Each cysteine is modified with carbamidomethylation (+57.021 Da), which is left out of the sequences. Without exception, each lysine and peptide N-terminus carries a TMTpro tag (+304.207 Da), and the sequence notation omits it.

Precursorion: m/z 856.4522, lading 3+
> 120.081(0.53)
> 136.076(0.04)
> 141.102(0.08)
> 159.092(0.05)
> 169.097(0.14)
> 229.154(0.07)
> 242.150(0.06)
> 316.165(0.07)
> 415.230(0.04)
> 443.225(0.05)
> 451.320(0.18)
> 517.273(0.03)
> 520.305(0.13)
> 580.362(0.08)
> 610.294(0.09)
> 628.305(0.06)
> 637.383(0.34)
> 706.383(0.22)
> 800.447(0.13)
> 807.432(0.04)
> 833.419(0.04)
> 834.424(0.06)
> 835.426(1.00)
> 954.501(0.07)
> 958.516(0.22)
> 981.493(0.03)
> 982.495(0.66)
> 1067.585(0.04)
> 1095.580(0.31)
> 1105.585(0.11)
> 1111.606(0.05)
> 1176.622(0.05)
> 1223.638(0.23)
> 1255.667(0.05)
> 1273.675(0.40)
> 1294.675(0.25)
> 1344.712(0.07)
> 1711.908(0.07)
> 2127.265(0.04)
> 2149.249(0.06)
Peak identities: 835.426 is b_5, 982.495 is b_6, 120.081 is Imm-F, 1273.675 is y_9, 637.383 is y_3, 1095.580 is b_7, 1294.675 is b_9, 1223.638 is b_8, 706.383 is b_4, 958.516 is y_6, 451.320 is y_1, 169.097 is int(AP), 800.447 is y_4, 520.305 is b_3, 1105.585 is y_7, 580.362 is y_2, 141.102 is int(AP-28), 954.501 is a_6, 1344.712 is y_10, 316.165 is int(PAF), 242.150 is int(LQ), 1255.667 is y_9-18, 1176.622 is y_8, 159.092 is Imm-W, 807.432 is a_5, 136.076 is Imm-Y, 1067.585 is a_7
Peptide candidates: {"GGTWEFLQAPAFTGYGEK": "secure, 99%"}
PTMs: only the fixed ones
Theoretical neutral mass: 2566.3353 Da
Matched intensity: 89%
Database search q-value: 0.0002
Protein's organism: Rattus norvegicus
Precursor neutral mass: 2566.335 Da
Order not fixed by the main ion series: G1-T3, T13-G14

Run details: Organism of origin: Rattus norvegicus. Sample details: material: hippocampus; time: aged (70 weeks old at start); tmt mix: ethanol gavage and water gavage rats; fraction: 11. Digestion was done with trypsin. MS instrument: Q Exactive HF.